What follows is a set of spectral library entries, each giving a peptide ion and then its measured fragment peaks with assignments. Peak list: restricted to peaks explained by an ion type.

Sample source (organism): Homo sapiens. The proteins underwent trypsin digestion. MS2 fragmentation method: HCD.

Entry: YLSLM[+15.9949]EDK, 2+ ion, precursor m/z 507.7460
102.056 7 Imm-E
129.103 26 y1-H2O
130.087 9 y1-NH3
136.076 100 Imm-Y
147.113 24 y1
249.160 61 a2
277.155 10 b2
538.216 7 y4
651.303 6 y5
674.337 33 y6-CH4SO
738.335 44 y6
851.419 11 y7
Probability: 99%

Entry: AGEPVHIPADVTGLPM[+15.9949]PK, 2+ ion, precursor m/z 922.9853
110.072 6 Imm-H
147.113 4 y1
223.157 6 int HI-CO
226.154 6 y2-H2O
227.102 5 int EP
244.166 15 y2
245.095 11 int PM[+15.9949]
251.150 12 int HI
334.188 9 int PVH
424.255 14 y4-CH4SO
488.254 34 y4
563.294 14 a6
591.289 40 b6
676.377 32 a7
696.372 6 y13++
704.374 89 b7
759.402 7 y7
794.435 12 y15++
858.470 7 y8
890.986 70 parent-CH4SO++
987.489 9 b10
1077.593 57 y11-CH4SO
1141.594 100 y11
1190.674 8 y12-CH4SO
1254.671 13 y12
1357.704 17 b14
1391.749 6 y13
Probability: 99%

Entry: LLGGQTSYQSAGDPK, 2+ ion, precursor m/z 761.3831
129.103 8 y1-H2O
136.076 7 Imm-Y
147.113 7 y1
199.181 19 a2
216.099 5 int SAG
226.155 13 y2-H2O
227.176 8 b2
243.110 4 int GGQ
244.166 100 y2
344.158 3 int GGQT
574.287 4 y6
848.373 11 y8-NH3
952.440 6 y9
1053.477 10 y10
1295.588 8 y13
Probability: 99%

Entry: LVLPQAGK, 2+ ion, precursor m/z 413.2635
101.072 9 Imm-Q
129.067 3 int AG
129.103 21 y1-H2O
130.087 11 y1-NH3
147.113 17 y1
183.150 7 int LP-CO
185.165 100 a2
186.124 3 y2-H2O
204.135 9 y2
211.144 5 int LP
213.160 65 b2
226.119 16 int PQ
250.645 10 y5++
275.172 20 y3
297.156 13 int PQA
307.187 7 y6++
339.205 4 int LPQ
354.179 3 int PQAG
403.231 12 y4
410.241 7 int LPQA
500.283 80 y5
613.368 61 y6
712.438 9 y7
Probability: 99%